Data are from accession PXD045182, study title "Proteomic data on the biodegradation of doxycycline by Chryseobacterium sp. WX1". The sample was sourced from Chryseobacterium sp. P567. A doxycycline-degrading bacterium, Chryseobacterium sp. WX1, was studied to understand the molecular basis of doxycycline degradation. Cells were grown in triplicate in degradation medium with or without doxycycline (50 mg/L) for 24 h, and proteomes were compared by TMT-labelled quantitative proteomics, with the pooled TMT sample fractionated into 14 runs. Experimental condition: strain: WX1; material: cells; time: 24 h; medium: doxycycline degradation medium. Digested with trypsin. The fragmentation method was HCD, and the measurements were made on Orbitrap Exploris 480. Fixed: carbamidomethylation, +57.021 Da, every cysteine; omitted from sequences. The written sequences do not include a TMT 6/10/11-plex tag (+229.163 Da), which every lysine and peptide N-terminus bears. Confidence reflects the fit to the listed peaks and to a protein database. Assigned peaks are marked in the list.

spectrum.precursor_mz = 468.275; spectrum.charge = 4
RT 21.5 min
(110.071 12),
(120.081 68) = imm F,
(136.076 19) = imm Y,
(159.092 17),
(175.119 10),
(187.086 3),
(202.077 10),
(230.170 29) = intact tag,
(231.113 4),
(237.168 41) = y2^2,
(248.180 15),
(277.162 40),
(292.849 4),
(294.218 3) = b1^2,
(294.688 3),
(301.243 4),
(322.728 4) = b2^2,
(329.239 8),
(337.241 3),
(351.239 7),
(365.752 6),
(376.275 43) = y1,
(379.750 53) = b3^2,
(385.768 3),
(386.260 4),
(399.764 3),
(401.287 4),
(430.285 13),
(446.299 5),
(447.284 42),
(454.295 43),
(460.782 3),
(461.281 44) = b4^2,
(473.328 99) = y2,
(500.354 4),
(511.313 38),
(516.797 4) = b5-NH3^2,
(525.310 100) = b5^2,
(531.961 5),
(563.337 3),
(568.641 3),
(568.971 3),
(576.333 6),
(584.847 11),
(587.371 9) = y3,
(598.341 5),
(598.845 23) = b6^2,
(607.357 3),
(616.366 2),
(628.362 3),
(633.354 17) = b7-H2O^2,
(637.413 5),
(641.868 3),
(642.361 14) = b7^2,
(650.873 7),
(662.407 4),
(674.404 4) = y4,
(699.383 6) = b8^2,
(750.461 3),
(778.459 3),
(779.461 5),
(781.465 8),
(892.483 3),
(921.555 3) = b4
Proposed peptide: KGNYQFSNPK 99%
Modifications: only the fixed ones | Monoisotopic mass: 1869.0717 Da | Backbone bonds with an ion: 9 of 9 | Order not fixed by the main ion series: none